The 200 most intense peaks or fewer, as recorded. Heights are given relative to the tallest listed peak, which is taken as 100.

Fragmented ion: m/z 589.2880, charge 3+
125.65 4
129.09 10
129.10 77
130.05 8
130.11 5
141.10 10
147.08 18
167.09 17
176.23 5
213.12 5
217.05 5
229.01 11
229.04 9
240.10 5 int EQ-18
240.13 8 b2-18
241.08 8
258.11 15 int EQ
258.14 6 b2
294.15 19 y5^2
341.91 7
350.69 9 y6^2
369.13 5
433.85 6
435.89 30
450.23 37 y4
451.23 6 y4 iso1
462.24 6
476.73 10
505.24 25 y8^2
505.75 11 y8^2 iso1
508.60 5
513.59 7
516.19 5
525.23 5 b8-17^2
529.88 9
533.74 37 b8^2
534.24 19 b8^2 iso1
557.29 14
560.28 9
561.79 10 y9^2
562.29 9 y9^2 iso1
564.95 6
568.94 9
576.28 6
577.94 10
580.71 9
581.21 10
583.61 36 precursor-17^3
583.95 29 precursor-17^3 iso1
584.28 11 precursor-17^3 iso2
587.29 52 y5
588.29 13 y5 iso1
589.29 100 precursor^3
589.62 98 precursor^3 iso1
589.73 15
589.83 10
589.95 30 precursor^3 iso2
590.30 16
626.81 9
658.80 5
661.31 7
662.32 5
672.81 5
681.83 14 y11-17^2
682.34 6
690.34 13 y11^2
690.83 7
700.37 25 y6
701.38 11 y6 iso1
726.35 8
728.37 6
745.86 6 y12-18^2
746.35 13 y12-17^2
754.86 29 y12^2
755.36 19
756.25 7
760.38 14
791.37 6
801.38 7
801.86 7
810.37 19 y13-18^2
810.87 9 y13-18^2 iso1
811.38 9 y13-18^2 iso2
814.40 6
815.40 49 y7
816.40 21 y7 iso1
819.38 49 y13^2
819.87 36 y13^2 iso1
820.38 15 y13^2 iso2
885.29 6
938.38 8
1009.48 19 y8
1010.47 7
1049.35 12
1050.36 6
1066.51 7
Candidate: KEEQELH(+57.02)DIHSTRS
Estimated confidence: moderate, 70%
Runners-up: something else [very low, 30%]

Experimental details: Species: Homo sapiens. The sample: material: frontal cortex; clinical group: Alzheimer's disease. Protease used: Lys-N. Setup: Orbitrap Eclipse, HCD.